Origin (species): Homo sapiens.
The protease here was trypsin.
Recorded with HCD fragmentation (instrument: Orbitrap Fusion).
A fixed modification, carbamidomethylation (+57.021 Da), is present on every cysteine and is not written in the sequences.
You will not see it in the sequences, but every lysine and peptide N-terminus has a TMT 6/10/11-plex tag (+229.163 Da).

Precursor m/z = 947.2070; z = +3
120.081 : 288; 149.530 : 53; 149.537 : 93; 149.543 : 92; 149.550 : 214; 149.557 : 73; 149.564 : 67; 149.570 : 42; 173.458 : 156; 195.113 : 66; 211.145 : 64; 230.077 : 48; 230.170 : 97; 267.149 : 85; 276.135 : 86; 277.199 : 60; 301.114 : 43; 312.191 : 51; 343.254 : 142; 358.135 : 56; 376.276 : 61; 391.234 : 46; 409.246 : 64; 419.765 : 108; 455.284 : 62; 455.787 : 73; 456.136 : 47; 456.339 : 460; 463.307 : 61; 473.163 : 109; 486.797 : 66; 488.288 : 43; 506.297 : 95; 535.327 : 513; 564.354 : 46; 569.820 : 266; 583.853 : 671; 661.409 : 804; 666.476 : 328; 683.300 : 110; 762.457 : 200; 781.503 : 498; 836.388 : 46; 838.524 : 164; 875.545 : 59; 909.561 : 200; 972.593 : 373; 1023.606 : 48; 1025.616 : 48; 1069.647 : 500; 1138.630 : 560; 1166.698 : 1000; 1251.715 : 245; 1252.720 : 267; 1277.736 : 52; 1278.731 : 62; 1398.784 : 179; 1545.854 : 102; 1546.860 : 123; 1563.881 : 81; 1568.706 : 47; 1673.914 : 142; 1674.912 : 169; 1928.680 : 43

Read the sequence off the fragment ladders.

The precursor, m/z 947.2070 with charge state 3+, has neutral mass 2838.599 Da.

The y series goes from the C-terminus, and its starting value is water plus a proton (19.018):
y1 376.276: +357.258 = K(+229.16)
y2 463.307: +87.031 = S
y3 564.354: +101.047 = T
y4 661.409: +97.055 = P
y5 762.457: +101.048 = T
y6 875.545: +113.088 = L/I
y7 972.593: +97.048 = P
y8 1069.647: +97.054 = P
y9 1166.698: +97.051 = P
Delta mass, final y ion to intact peptide (MH+): 1672.91 = residues not identified by this step

b fragments, read from the N-terminus, starting with one proton (1.007):
b1 343.254: +342.247 = L/I with the terminal +229.16
b2 456.339: +113.085 = L/I
b4 666.476: +210.137 = perhaps L/I + P (order unknown)
b5 781.503: +115.027 = D
b6 838.524: +57.021 = G
b7 909.561: +71.037 = A
b8 1023.606: +114.045 = N
b9 1138.630: +115.024 = D
b10 1251.715: +113.085 = L/I
b11 1398.784: +147.069 = F
b12 1545.854: +147.070 = F
b13 1673.914: +128.060 = Q

That gives LL(210.137 Da)DGANDLFFQPPPLTPTSK; these steps do not settle the rest. Mass does not tell L from I, so L stands for either.

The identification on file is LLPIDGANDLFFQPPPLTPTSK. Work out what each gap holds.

PI weighs 210.137, for the gap of 210.137.
Its calculated mass is 2838.594 Da, and the precursor gives 2838.599.

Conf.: 0.99
Peak assignments: 120.081 (imm(F)) | 195.113 (internal PP) | 211.145 (internal LP) | 230.077 (internal ND) | 230.170 (tag ion) | 276.135 (internal FQ) | 301.114 (internal AND) | 312.191 (internal PLT) | 343.254 (b1) | 358.135 (internal DGAN) | 376.276 (y1) | 409.246 (internal PPLT) | 456.339 (b2) | 463.307 (y2) | 486.797 (y7(2+)) | 506.297 (internal PPPLT) | 535.327 (y8(2+)) | 564.354 (y3) | 583.853 (y9(2+)) | 661.409 (y4) | 666.476 (b4) | 762.457 (y5) | 781.503 (b5) | 838.524 (b6) | 875.545 (y6) | 909.561 (b7) | 972.593 (y7) | 1023.606 (b8) | 1069.647 (y8) | 1138.630 (b9) | 1166.698 (y9) | 1251.715 (b10) | 1252.720 (b10 M+1) | 1277.736 (y10-NH3) | 1278.731 (y10-NH3 M+1) | 1398.784 (b11) | 1545.854 (b12) | 1546.860 (b12 M+1) | 1673.914 (b13) | 1674.912 (b13 M+1)